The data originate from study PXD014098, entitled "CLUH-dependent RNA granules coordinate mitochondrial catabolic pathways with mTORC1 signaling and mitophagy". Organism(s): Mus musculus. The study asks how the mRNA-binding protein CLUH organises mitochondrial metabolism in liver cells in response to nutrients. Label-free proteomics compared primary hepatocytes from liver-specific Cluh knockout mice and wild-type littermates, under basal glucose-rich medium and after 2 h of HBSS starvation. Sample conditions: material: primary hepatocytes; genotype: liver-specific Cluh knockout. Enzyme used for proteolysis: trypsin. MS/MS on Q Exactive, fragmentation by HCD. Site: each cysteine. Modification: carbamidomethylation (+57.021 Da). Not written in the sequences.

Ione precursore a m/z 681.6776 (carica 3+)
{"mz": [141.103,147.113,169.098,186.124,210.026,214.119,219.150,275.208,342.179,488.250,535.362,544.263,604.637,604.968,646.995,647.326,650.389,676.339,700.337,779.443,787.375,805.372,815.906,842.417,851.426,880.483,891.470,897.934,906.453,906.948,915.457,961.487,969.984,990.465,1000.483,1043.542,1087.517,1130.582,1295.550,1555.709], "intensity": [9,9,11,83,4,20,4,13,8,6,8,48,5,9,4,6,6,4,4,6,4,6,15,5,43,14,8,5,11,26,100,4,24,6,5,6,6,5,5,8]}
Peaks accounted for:
- y15²⁺, 915.457
- a2, 186.124
- y14²⁺, 851.426
- y15-NH3²⁺, 906.948
- b2, 214.119
- y13²⁺, 815.906
- y7, 880.483
- y2, 275.208
- y15-H2O²⁺, 906.453
- y1, 147.113
- b3, 342.179
- y4, 535.362
- y5, 650.389
- y8, 1043.542
- y14-H2O²⁺, 842.417
- y9, 1130.582
- b9, 1000.483
Hits:
1. NVQASRQESYTEDFIKK, 0.99
Modifications: none
Molecular formula: C88H139N25O31
Calculated mass: 2042.0069 Da
Error: +2.0 ppm
Bonds covered: 10 of 16
From protein: Small ribosomal subunit protein uS9m (Mrps9, Q9D7N3)
Organism: Mus musculus
Residues whose order the peaks leave open: N1-V2, S5-E8, T11-E12, F14-I15